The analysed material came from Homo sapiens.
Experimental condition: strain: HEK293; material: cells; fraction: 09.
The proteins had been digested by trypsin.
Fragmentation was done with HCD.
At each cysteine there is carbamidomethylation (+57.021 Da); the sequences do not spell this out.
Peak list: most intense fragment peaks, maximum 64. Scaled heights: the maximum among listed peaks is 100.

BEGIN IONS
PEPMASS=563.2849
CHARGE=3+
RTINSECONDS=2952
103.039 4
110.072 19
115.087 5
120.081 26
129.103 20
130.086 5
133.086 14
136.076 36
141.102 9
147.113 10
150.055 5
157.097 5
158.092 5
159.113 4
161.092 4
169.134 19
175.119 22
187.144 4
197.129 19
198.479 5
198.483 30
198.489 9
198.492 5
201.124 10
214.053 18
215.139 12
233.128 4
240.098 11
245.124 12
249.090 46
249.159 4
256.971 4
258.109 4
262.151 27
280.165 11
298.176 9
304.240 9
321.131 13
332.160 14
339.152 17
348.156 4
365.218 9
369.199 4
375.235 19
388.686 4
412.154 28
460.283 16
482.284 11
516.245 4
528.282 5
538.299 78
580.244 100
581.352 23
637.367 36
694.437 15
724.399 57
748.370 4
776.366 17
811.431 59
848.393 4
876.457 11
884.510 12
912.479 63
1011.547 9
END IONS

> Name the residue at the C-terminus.
R, arginine.

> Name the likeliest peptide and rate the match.
1) TM(+15.99)YPAPVTSSVYLSR	99%

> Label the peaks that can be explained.
580.24 b5, 538.30 y4, 912.48 y8, 811.43 y7, 724.40 y6, 249.09 b2, 637.37 y5, 136.08 Y immonium, 412.15 b3, 262.15 y2, 175.12 y1, 169.13 PV-CO internal, 375.24 y3, 197.13 PV internal, 776.37 b7, 332.16 YPA internal, 245.12 y2-NH3, 280.17 PVT-H2O internal, 201.12 VT internal, 1011.55 y9, 298.18 PVT internal, 365.22 PAPV internal, 158.09 y1-NH3, 748.37 a7, 348.16 b3-CH4SO, 516.25 b5-CH4SO

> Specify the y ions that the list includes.
y1, y2, y3, y4, y5, y6, y7, y8 and y9.

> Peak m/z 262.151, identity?
m/z 262.151: y2, the last 2 residues (SR), charge 1+.